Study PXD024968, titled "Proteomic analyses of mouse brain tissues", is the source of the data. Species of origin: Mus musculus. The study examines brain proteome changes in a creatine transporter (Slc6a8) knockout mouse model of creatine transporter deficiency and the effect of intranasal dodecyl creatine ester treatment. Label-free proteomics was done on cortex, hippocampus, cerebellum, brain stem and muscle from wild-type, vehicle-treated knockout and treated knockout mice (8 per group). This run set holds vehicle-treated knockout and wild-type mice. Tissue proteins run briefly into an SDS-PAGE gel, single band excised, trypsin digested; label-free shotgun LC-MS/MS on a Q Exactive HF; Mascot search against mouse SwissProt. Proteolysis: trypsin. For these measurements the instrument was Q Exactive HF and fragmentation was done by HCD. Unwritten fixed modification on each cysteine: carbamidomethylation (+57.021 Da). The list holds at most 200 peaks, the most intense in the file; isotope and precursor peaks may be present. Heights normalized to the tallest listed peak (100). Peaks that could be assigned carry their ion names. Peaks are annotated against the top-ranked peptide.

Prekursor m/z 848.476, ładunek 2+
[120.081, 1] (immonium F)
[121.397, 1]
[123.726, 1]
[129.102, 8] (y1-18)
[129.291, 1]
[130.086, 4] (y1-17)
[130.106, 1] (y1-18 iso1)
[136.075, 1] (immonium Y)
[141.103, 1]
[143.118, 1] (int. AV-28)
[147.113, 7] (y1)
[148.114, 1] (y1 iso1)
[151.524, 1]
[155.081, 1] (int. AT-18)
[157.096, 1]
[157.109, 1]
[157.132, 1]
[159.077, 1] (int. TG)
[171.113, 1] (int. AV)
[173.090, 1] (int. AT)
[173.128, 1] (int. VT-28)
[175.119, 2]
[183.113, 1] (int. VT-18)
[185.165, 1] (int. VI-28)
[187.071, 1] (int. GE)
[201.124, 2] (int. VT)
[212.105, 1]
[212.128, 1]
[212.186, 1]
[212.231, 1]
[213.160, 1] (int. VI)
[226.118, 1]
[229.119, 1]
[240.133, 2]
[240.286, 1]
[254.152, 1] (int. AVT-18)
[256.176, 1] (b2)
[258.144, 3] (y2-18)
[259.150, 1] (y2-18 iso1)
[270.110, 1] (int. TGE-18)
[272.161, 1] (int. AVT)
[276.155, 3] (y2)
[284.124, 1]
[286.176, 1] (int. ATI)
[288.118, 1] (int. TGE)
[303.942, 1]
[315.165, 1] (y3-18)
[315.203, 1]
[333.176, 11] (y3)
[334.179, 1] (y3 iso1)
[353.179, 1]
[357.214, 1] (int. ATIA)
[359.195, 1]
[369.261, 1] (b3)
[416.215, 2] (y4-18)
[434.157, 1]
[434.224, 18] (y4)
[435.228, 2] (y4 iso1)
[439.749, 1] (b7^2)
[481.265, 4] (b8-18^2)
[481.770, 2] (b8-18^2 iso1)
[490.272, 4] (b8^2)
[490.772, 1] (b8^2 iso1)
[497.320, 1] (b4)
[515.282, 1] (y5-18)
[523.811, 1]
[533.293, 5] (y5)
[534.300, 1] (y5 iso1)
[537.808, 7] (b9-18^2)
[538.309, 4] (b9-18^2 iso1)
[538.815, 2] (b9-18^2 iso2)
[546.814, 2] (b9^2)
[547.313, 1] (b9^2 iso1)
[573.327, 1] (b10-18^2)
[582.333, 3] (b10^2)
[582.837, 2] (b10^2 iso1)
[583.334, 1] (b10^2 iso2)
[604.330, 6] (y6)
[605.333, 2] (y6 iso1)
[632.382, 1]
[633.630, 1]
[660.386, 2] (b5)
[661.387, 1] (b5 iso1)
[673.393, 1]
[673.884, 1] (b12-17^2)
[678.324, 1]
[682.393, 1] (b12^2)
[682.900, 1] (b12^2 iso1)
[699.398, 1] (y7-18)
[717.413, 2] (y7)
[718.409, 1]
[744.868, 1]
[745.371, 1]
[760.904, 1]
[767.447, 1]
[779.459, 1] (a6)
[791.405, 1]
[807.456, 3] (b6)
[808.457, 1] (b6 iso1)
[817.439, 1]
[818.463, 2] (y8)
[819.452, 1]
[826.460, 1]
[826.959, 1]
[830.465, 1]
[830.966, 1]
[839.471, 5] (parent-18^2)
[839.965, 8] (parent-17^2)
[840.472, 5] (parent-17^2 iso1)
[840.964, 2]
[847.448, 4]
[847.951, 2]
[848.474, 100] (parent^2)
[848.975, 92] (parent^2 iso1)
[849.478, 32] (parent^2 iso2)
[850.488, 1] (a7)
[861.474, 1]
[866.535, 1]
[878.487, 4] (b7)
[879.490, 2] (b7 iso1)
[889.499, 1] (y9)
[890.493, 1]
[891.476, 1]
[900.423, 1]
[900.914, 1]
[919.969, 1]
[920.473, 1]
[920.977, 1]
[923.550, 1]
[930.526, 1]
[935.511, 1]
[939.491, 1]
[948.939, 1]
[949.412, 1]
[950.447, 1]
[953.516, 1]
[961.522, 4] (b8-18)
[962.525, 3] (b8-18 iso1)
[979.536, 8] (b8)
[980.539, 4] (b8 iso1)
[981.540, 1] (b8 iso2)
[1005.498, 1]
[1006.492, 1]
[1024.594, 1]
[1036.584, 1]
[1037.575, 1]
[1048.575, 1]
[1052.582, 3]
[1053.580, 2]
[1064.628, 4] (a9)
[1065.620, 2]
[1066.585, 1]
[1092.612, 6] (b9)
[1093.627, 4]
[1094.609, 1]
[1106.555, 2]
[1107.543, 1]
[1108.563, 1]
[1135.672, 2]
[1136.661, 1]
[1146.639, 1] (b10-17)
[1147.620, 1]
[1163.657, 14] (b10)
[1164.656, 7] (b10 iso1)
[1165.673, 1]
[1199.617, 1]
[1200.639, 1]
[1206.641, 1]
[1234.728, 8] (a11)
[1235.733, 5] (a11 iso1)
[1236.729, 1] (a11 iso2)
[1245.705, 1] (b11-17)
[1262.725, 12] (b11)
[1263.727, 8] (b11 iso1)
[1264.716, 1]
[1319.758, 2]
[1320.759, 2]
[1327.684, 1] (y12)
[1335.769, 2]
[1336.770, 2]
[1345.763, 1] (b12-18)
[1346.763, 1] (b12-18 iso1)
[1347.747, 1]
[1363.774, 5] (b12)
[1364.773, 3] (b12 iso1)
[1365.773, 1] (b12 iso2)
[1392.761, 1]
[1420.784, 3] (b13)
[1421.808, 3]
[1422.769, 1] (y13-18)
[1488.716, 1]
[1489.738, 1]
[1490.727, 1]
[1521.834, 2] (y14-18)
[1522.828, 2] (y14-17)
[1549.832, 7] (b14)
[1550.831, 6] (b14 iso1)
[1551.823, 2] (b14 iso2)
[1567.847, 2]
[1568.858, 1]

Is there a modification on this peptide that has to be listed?
No.

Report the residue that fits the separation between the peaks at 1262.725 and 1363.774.
gap=101.049; residue=threonine (T); residue mass=101.048

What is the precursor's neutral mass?
It is 1694.937 Da, since (m/z − 1.00728) × 2 gives that value.

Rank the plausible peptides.
RVIQYFATIAVTGEK (99%)

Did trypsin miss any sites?
1 (after R1).

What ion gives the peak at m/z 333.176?
m/z 333.176, ion y3, the last 3 residues (GEK), charge 1+.

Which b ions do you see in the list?
b2, b3, b4, b5, b6, b7, b8, b9, b10, b11, b12, b13 and b14.